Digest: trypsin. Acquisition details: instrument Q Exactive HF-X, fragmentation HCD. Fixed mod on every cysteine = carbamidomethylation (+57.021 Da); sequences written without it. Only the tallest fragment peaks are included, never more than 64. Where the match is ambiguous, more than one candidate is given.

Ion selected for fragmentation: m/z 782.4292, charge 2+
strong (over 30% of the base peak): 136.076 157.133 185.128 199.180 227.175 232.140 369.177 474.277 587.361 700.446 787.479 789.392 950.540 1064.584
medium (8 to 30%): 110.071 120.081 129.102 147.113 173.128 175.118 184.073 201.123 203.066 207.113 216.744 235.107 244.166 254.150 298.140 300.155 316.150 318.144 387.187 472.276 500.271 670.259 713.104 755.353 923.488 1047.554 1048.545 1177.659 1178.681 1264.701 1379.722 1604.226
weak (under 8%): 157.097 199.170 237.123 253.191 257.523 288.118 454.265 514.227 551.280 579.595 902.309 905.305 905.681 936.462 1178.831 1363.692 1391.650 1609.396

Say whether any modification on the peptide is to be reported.
Yes, this peptide has a diglycine remnant of ubiquitin on K11.

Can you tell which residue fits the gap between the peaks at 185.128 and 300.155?
Observed 115.027, residue mass 115.027, matched to aspartate (D).

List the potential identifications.
ALDSLNYSLIK[GG]GR
Estimated confidence: near certain, 99%

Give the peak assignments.
136.076 (imm(Y)), 157.133 (a2), 173.128 (int SL-CO), 175.118 (y1), 185.128 (b2), 199.180 (int LI-CO), 201.123 (int SL), 203.066 (int DS), 227.175 (int LI), 232.140 (y2), 298.140 (int LDS-H2O), 300.155 (b3), 316.150 (int LDS), 369.177 (b4-H2O), 387.187 (b4), 472.276 (a5), 474.277 (y3), 500.271 (b5), 587.361 (y4), 700.446 (y5), 787.479 (y6), 950.540 (y7), 1047.554 (y8-NH3), 1064.584 (y8), 1177.659 (y9), 1264.701 (y10), 1379.722 (y11)